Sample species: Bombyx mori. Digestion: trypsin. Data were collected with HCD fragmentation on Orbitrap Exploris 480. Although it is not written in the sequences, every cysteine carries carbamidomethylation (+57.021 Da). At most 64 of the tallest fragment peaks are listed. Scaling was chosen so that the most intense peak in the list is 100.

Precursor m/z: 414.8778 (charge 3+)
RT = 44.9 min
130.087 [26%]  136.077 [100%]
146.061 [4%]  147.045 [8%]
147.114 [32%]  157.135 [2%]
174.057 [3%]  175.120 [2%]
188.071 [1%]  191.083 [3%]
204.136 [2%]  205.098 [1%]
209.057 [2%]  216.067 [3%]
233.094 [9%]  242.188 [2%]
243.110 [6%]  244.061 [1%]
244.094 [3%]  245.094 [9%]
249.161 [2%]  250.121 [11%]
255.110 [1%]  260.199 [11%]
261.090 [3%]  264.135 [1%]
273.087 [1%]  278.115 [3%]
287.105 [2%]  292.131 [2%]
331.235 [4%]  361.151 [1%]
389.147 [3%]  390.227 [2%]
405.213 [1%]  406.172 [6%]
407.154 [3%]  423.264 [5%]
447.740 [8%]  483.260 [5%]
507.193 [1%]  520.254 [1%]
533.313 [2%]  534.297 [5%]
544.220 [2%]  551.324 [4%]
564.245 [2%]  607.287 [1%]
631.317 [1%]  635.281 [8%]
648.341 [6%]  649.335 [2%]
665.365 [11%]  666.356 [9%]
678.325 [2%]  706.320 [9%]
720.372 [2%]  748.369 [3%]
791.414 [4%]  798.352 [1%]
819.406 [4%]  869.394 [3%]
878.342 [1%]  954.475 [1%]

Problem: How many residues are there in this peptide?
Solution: 10 residues long.

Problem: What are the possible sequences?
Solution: NYADRYEAIK [0.99]

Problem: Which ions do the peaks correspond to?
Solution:
130.087  y1-NH3
136.077  Imm-Y
147.114  y1
242.188  y2-H2O
250.121  a2
260.199  y2
261.090  b2-NH3
278.115  b2
331.235  y3
390.227  y6 2+
447.740  y7 2+
483.260  y8 2+
520.254  int RYEA
564.245  int DRYE